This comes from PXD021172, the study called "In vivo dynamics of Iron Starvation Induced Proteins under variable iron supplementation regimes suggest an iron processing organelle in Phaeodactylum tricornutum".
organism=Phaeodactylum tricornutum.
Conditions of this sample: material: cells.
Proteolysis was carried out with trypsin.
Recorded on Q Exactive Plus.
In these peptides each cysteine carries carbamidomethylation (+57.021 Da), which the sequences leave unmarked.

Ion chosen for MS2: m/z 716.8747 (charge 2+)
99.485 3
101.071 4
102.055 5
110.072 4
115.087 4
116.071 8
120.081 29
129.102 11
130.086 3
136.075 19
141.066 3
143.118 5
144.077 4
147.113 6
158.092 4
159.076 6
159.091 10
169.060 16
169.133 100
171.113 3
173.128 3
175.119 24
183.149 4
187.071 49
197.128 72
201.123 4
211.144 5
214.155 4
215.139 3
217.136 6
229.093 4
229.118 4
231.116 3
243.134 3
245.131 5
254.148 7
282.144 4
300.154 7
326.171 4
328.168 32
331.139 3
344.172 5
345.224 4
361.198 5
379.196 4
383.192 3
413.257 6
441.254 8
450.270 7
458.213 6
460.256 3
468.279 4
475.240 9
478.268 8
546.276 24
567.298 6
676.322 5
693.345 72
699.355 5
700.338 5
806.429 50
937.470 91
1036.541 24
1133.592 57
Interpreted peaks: 175.119 (y1 +R); 361.198 (y2 +W); 475.240 (y3 +N); 546.276 (y4 +A); 693.345 (y5 +F); 806.429 (y6 +I); 937.470 (y7 +M); 1036.541 (y8 +V); 1133.592 (y9 +P); 567.298 (y9²⁺); 187.071 (b2 +EG); 300.154 (b3 +L); 158.092 (y1-NH3); 344.172 (y2-NH3); 458.213 (y3-NH3); 676.322 (y5-NH3); 169.060 (b2-H2O); 282.144 (b3-H2O); 379.196 (b4-H2O); 478.268 (b5-H2O); 102.055 (a1); 159.076 (a2); 143.118 (int GL-CO); 169.133 (int PV-CO); 171.113 (int GL); 183.149 (int LP-CO); 197.128 (int PV); 211.144 (int LP); 217.136 (int MI-CO); 231.116 (int VM); 245.131 (int MI); 328.168 (int PVM); 441.254 (int LPVM); 120.081 (immonium F); 159.091 (immonium W)
Top candidate: EGLPVMIFANWR (confident)
PTMs: none
Mass error: +1.1 ppm
Intensity explained: 84%
Neutral mass: 1431.735 Da